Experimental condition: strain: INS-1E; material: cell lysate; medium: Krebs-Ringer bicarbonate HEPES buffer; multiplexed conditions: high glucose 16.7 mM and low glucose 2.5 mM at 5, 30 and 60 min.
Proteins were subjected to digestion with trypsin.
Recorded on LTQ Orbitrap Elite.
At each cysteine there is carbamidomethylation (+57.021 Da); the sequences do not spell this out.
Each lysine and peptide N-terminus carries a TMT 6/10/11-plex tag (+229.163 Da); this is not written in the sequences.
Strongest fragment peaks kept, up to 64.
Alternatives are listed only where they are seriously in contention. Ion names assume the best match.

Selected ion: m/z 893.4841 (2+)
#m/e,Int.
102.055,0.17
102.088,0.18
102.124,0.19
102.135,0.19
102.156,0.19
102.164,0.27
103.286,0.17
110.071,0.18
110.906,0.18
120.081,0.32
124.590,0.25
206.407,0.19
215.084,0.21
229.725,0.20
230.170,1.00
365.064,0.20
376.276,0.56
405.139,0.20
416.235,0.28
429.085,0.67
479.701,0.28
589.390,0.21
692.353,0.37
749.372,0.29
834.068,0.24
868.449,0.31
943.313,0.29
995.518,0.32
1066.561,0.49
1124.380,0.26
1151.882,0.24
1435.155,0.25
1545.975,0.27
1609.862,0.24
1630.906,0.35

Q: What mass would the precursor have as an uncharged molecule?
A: The calculation (m/z − 1.00728) × 2 returns 1784.954 Da.

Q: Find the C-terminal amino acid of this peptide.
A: That is lysine (K).

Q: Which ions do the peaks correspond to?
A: {"376.276": "y1", "589.390": "y3", "416.235": "b2", "692.353": "b4", "749.372": "b5", "995.518": "b7", "1066.561": "b8", "102.055": "imm(E)", "120.081": "imm(F)", "230.170": "cleaved tag"}

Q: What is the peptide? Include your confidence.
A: GEFEGFVAMVNK (0.99)

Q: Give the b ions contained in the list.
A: b2, b4, b5, b7 and b8.

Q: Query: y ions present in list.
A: y1 and y3.